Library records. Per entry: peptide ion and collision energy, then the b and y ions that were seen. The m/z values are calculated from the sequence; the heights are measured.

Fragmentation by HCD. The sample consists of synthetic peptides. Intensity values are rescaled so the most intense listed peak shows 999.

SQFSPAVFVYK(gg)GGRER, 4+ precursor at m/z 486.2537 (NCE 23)
216.0979|150 "b2" / 287.6564|20 "y5++" /
360.1966|40 "y8+++" / 363.1663|20 "b3" /
408.7254|40 "y6++" / 409.2194|220 "y9+++" /
442.2422|60 "y10+++" / 450.1983|50 "b4" /
490.2570|440 "y7++" / 498.2722|380 "y12+++" /
527.2828|70 "y13+++" / 539.7913|480 "y8++" /
547.2511|30 "b5" / 576.3057|60 "y14+++" /
613.3254|999 "y9++" / 618.2882|280 "b6" /
662.8597|190 "y10++" / 698.3782|40 "y11++" /
717.3566|150 "b7" / 746.9046|200 "y12++" /
790.4206|20 "y13++" / 864.4250|50 "b8"

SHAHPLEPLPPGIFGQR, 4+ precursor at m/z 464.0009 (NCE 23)
175.1190|40 "y1" / 225.0982|30 "b2" /
254.1373|340 "y4++" / 303.1775|40 "y2" /
310.6794|40 "y5++" / 322.1692|30 "b6++" /
360.1990|470 "y3" / 360.5259|50 "b10+++" /
386.6905|110 "b7++" / 387.7165|90 "y7++" /
392.8769|20 "b11+++" / 411.8840|30 "b12+++" /
433.1942|90 "b4" / 435.2169|849 "b8++" /
436.2429|490 "y8++" / 491.7589|989 "b9++" /
507.2674|999 "y4" / 540.2853|200 "b10++" /
588.8116|20 "b11++" / 617.3224|529 "b12++" /
620.3515|80 "y5" / 643.3311|40 "b6" /
673.8644|120 "b13++" / 677.3729|330 "y6" /
772.3737|150 "b7" / 774.4257|529 "y7" /
871.4785|20 "y8" / 982.5105|549 "b9" /
1233.6375|20 "b12"

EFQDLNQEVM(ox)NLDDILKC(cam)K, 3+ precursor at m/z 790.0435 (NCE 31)
147.1128|128 "y1" / 277.1183|205 "b2" /
307.1435|807 "y2" / 331.2069|26 "y5++" /
388.7204|51 "y6++" / 405.1768|115 "b3" /
435.2384|474 "y3" / 446.2339|64 "y7++" /
502.7759|26 "y8++" / 520.2038|102 "b4" /
548.3225|384 "y4" / 559.7974|141 "y9++" /
633.3151|346 "y10++" / 661.4066|243 "y5" /
682.8492|295 "y11++" / 747.3705|359 "y12++" /
776.4335|320 "y6" / 811.3998|282 "y13++" /
868.4213|999 "y14++" / 891.4604|448 "y7" /
924.9633|410 "y15++" / 982.4768|717 "y16++" /
1004.5445|166 "y8" / 1046.5061|256 "y17++" /
1118.5874|295 "y9" / 1265.6228|282 "y10" /
1364.6913|154 "y11" / 1493.7339|51 "y12"

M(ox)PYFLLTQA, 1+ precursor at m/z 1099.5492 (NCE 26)
218.1135|70 "y2" / 245.0954|180 "b2" /
319.1612|120 "y3" / 408.1588|230 "b3" /
432.2453|60 "y4" / 545.3293|70 "y5" /
555.2272|649 "b4" / 668.3112|999 "b5" /
692.3978|110 "y6" / 781.3953|689 "b6" /
855.4611|30 "y7" / 882.4430|240 "b7" /
952.5139|20 "y8" / 1010.5016|140 "b8"

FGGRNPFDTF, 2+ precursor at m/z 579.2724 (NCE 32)
166.0863|579 "y1" / 205.0972|80 "b2" /
266.6350|10 "b5++" / 267.1339|470 "y2" /
315.1613|30 "b6++" / 388.6956|10 "b7++" /
418.2197|130 "b4" / 446.2090|190 "b8++" /
496.7329|60 "b9++" / 532.2626|360 "b5" /
626.2820|30 "y5" / 629.3154|80 "b6" /
776.3839|370 "b7" / 891.4108|999 "b8" /
953.4476|70 "y8" / 992.4584|180 "b9" /
1010.4690|140 "y9"

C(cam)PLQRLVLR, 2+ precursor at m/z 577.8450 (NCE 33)
175.1190|999 "y1" / 258.0907|50 "b2" /
288.2030|150 "y2" / 328.1709|20 "b5++" /
371.1747|230 "b3" / 384.7129|60 "b6++" /
387.2714|80 "y3" / 434.2471|80 "b7++" /
449.3033|20 "y7++" / 490.7891|50 "b8++" /
497.8297|120 "y8++" / 499.2333|30 "b4" /
500.3555|150 "y4" / 655.3344|70 "b5" /
784.5152|20 "y6" / 867.4869|170 "b7" /
980.5710|410 "b8"

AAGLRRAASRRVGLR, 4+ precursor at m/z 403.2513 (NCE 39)
143.0815|285 "b2" / 175.1190|999 "y1" /
200.1030|63 "b3" / 235.1477|16 "b5++" /
288.2030|127 "y2" / 300.7007|206 "y5++" /
313.1983|159 "b6++" / 329.2053|32 "y9+++" /
337.5370|48 "b10+++" / 345.2245|412 "y3" /
378.7512|16 "y6++" / 381.2390|254 "y10+++" /
384.2354|159 "b8++" / 422.2672|79 "y7++" /
441.6007|32 "b13+++" / 444.2929|507 "y4" /
457.7858|32 "y8++" / 469.2881|63 "b5" /
470.9674|159 "y12+++" / 479.2954|412 "b14+++" /
489.9745|79 "y13+++" / 493.3043|79 "y9++" /
505.8019|127 "b10++" / 513.6536|48 "y14+++" /
600.3940|32 "y5" / 625.3893|48 "b6" /
696.4264|111 "b7" / 767.4635|32 "b8"

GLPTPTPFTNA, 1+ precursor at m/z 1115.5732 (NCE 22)
369.2133|40 "b4" / 549.2667|599 "y5" /
567.3137|80 "b6" / 664.3665|20 "b7" /
747.3672|829 "y7" / 811.4349|90 "b8" /
912.4825|100 "b9" / 945.4677|999 "y9" /
1026.5255|150 "b10"

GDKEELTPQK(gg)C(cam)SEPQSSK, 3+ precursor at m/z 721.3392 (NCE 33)
147.1128|70 "y1" / 234.1448|110 "y2" /
301.1506|60 "b3" / 321.1768|220 "y3" /
387.1874|40 "b7++" / 430.1932|140 "b4" /
449.2354|30 "y4" / 461.7004|30 "y8++" /
546.2882|799 "y5" / 559.2358|150 "b5" /
582.7693|120 "y9++" / 620.8120|20 "b10++" /
646.7986|30 "y10++" / 672.3199|230 "b6" /
675.3308|90 "y6" / 695.3250|999 "y11++" /
744.3434|40 "b12++" / 745.8488|230 "y12++" /
762.3629|390 "y7" / 773.3676|480 "b7" /
866.9122|20 "y14++" / 870.4203|20 "b8" /
922.3935|609 "y8" / 931.4335|40 "y15++" /
998.4789|110 "b9" / 1164.5314|260 "y9" /
1240.6168|20 "b10" / 1292.5900|40 "y10" /
1389.6427|100 "y11"